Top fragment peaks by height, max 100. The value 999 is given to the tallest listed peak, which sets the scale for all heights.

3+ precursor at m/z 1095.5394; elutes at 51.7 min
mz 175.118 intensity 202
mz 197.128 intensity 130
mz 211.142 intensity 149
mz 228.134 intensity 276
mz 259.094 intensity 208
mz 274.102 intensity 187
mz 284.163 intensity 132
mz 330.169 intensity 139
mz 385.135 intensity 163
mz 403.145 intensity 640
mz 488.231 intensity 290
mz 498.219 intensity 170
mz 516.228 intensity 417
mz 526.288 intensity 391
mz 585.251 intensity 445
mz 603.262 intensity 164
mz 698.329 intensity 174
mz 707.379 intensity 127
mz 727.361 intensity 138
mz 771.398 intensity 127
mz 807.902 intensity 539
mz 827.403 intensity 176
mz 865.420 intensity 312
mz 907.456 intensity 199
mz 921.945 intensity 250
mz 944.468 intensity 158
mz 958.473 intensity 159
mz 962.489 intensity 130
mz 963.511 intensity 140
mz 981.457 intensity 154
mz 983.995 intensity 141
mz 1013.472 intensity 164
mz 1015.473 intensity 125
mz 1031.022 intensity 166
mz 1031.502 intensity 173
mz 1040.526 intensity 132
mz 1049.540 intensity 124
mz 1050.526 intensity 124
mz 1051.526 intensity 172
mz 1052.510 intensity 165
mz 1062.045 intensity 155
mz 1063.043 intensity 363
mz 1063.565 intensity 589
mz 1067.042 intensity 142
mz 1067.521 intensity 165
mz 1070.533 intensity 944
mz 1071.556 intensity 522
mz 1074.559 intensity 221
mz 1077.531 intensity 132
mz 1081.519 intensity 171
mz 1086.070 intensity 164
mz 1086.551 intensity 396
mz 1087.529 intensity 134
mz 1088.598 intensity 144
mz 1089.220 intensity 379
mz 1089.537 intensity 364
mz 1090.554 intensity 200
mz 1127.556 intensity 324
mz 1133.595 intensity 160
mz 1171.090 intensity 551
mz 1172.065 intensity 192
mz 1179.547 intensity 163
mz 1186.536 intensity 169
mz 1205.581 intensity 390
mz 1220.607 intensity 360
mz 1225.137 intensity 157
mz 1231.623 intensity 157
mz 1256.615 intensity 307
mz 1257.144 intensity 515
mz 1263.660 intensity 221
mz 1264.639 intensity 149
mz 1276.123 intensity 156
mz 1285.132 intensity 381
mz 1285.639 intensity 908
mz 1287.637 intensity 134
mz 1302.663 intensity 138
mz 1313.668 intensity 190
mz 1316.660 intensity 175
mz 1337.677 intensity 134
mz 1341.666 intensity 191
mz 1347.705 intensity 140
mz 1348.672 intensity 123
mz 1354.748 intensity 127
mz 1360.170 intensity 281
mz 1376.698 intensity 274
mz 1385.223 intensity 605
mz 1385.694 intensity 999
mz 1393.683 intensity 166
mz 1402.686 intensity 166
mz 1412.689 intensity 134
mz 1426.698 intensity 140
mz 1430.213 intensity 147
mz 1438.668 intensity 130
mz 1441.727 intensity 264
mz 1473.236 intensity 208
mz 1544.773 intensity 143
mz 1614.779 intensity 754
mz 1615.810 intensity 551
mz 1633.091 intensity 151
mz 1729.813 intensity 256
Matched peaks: 175.118 y1; 1088.598 y9; 1402.686 y12; 1614.779 y14; 807.902 y14++; 1729.813 y15; 865.420 y15++; 921.945 y16++; 1070.533 y19++; 1127.556 y20++; 1171.090 y21++; 1220.607 y22++; 1285.132 y23++; 1341.666 y24++; 1441.727 y26++; 274.102 b3; 403.145 b4; 516.228 b5; 603.262 b6; 944.468 b9; 1031.502 b10; 1071.556 y9-NH3; 1385.694 y12-NH3; 1276.123 y23-H2O++; 1376.698 y25-NH3++; 385.135 b4-H2O; 498.219 b5-H2O; 585.251 b6-H2O; 698.329 b7-H2O; 1013.472 b10-H2O; 488.231 a5; 1089.537 prec-H2O+++; 259.094 EE internal; 526.288 PSLLD internal; 1285.639 y23++ iso1
Suggested sequence: SGEEISIEVSNPSLLDPDQDATYFGAFKVR
Estimated confidence: confident
Alternative assignments: none close
Modifications: none | Molecular formula: C145H222N36O51 | Calculated mass: 3283.5885 Da | Share of listed intensity explained: 49% | Backbone bonds with an ion: 15 of 29 | Residues whose order the peaks leave open: S1-E3, P12-L14, P17-D18, Q19-A21, T22-V29

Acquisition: Sample details: run type: standard. Fragmentation technique: HCD. The sample consists of synthetic peptides.